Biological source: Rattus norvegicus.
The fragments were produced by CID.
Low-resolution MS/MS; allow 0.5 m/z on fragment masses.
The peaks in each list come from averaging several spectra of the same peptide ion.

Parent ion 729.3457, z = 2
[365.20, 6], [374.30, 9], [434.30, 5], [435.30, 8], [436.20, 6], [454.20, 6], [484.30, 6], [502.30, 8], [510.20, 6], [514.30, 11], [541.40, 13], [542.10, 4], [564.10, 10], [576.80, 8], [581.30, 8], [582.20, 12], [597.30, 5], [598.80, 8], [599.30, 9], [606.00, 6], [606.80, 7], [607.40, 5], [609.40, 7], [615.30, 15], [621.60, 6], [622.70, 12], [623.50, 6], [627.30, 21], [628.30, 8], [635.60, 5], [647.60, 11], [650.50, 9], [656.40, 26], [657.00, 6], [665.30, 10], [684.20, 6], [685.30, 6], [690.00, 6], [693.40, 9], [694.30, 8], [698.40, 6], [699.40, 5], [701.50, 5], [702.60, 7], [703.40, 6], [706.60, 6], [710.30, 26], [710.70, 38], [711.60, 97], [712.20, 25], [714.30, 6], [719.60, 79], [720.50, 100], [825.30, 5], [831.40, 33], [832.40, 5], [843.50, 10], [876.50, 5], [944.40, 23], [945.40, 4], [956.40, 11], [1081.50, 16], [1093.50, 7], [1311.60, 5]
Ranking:
1) GTFAHLSELHCDK, probability 99%
Matched intensity: 42%
Backbone bonds with an ion: 10 of 12
Marked peaks: 365.20 y3, 502.30 y4, 615.30 y5, 831.40 y7, 944.40 y8, 1081.50 y9, 541.40 y9++, 576.80 y10++, 650.50 y11++, 514.30 b5, 627.30 b6, 714.30 b7, 843.50 b8, 956.40 b9, 1093.50 b10, 1311.60 b12, 656.40 b12++, 597.30 y5-H2O, 609.40 b6-H2O, 825.30 b8-H2O, 720.50 precursor-H2O++, 628.30 b6 M+1, 832.40 y7 M+1, 945.40 y8 M+1